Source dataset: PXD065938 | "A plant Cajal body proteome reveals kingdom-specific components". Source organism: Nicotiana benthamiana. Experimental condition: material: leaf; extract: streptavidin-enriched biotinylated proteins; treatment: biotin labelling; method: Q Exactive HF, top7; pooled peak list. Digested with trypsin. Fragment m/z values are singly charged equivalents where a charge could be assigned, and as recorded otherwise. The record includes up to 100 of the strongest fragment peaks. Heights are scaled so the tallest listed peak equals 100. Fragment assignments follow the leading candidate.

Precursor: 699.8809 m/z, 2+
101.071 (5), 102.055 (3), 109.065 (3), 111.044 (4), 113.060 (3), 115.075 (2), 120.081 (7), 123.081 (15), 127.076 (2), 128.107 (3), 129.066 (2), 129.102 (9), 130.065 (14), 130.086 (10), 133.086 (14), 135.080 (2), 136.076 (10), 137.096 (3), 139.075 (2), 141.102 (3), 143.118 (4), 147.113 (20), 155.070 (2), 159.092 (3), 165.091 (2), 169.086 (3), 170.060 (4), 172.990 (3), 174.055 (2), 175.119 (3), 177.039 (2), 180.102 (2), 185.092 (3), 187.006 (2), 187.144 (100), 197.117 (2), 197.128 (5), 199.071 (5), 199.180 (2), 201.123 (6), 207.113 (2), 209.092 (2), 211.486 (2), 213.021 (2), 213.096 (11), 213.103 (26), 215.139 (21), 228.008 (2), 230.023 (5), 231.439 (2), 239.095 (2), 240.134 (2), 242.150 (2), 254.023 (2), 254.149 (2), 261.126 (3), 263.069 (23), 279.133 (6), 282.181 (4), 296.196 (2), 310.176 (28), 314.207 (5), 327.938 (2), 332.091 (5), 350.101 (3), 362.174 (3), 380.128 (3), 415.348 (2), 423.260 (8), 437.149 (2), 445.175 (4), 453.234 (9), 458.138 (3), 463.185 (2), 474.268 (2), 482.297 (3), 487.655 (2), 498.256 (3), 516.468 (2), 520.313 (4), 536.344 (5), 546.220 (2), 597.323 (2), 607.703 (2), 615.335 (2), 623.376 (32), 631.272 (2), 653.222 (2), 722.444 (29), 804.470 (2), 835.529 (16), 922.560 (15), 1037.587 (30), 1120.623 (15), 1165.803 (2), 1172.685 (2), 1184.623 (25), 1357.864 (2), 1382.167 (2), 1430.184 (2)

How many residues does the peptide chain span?
It has 12 residues.

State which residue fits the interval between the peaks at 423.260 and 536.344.
Here the gap is 113.084, a match for leucine or isoleucine (L/I) with its residue mass of 113.084.

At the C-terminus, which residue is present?
The residue is lysine (K).

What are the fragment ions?
147.11 -> y1; 310.18 -> y2; 423.26 -> y3; 536.34 -> y4; 623.38 -> y5; 722.44 -> y6; 835.53 -> y7; 922.56 -> y8; 1037.59 -> y9; 1184.62 -> y10; 215.14 -> b2; 362.17 -> b3; 129.10 -> y1-H2O; 130.09 -> y1-NH3; 1120.62 -> y10-CH4SO; 197.13 -> b2-H2O; 546.22 -> b5-H2O; 187.14 -> a2; 201.12 -> int(SL); 261.13 -> int(LM(ox)); 263.07 -> int(M(ox)D); 296.20 -> int(SLI-H2O); 314.21 -> int(SLI); 332.09 -> int(M(ox)DS-H2O); 350.10 -> int(M(ox)DS); 463.19 -> int(LM(ox)DS); 136.08 -> Y immonium

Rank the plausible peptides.
#1 TLM(ox)DSLVSLIYK (confidence 99%)

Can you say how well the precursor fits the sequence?
Computed m/z 699.8811, giving -0.3 ppm error.